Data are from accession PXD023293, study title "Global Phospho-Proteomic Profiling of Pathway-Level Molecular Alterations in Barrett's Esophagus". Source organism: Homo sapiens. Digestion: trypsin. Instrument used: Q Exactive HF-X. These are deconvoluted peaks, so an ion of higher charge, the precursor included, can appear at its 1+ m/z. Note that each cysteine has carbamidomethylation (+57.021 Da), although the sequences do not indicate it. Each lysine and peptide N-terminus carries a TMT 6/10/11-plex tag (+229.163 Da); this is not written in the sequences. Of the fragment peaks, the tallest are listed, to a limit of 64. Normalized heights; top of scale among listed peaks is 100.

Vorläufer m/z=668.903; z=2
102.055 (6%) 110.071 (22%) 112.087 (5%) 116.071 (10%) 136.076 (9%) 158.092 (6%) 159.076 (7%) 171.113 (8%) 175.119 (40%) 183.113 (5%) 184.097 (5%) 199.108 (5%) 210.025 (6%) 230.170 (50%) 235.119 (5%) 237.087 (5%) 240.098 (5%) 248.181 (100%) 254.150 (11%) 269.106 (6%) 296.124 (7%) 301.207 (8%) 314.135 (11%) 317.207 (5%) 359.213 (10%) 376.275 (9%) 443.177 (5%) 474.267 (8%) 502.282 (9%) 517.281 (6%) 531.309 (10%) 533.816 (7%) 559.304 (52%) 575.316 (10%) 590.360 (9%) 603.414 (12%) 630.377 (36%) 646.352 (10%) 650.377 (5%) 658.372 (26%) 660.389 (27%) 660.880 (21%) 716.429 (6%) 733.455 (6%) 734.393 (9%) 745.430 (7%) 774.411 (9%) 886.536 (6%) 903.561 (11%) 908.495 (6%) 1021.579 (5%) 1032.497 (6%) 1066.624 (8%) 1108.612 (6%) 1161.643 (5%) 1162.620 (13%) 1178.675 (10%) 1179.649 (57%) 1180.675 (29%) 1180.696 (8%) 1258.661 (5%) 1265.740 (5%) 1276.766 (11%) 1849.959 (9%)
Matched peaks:
- tag ion, 230.170
- y1, 175.119
- precursor-NH3^2, 660.389
- y3, 603.414
- b1, 359.213
- b4, 734.393
- imm(E), 102.055
- y1-NH3, 158.092
- imm(R-NH3), 112.087
Possible identities:
#1 EIFDKAR, speculative, 35%
#2 EFVEKAR, speculative, 30%
The fragments do not clearly separate these candidates.